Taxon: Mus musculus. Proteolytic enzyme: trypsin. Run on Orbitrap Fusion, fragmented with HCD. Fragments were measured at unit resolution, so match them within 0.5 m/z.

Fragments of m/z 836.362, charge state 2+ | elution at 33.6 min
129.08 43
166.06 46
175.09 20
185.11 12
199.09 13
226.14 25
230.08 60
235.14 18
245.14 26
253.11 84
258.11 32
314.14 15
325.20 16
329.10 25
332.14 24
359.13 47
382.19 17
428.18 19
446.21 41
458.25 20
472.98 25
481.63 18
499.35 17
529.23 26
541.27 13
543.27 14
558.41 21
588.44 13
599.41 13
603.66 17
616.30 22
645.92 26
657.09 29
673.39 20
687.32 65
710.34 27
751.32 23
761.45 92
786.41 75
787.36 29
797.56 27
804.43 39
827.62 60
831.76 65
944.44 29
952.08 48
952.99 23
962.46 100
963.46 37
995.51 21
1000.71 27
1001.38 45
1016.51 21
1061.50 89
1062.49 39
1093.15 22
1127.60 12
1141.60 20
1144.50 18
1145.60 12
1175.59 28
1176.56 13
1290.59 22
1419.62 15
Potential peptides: {"SSTPKGDMSAVNDESF": "firm"}
Modified residues: none
Formula: C68H106N18O29S
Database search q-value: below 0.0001
Protein match: RING1 and YY1-binding protein (Rybp, Q8CCI5)
Residues: 213-228
Precursor neutral mass: 1670.709 Da
Order not fixed by the main ion series: T3-G6
Fragment assignments:
129.08 43 ?
166.06 46 y_1
175.09 20 b_2
185.11 12 ?
199.09 13 ?
226.14 25 ?
230.08 60 ?
235.14 18 y_2-H2O
245.14 26 ?
253.11 84 y_2
258.11 32 b_3-H2O
314.14 15 ?
325.20 16 ?
329.10 25 ?
332.14 24 ?
359.13 47 ?
382.19 17 y_3
428.18 19 ?
446.21 41 b_9++
458.25 20 ?
472.98 25 ?
481.63 18 ?
499.35 17 ?
529.23 26 ?
541.27 13 b_6-NH3
543.27 14 ?
558.41 21 b_6
588.44 13 b_12++
599.41 13 ?
603.66 17 ?
616.30 22 ?
645.92 26 b_13++
657.09 29 ?
673.39 20 b_7
687.32 65 ?
710.34 27 y_6
751.32 23 ?
761.45 92 ?
786.41 75 b_8-H2O
787.36 29 ?
797.56 27 ?
804.43 39 b_8
827.62 60 precursor-H2O++
831.76 65 ?
944.44 29 b_10-H2O
952.08 48 ?
952.99 23 ?
962.46 100 b_10
963.46 37 b_10 isotope
995.51 21 ?
1000.71 27 ?
1001.38 45 ?
1016.51 21 ?
1061.50 89 b_11
1062.49 39 b_11 isotope
1093.15 22 ?
1127.60 12 ?
1141.60 20 ?
1144.50 18 ?
1145.60 12 ?
1175.59 28 b_12
1176.56 13 b_12 isotope
1290.59 22 b_13
1419.62 15 b_14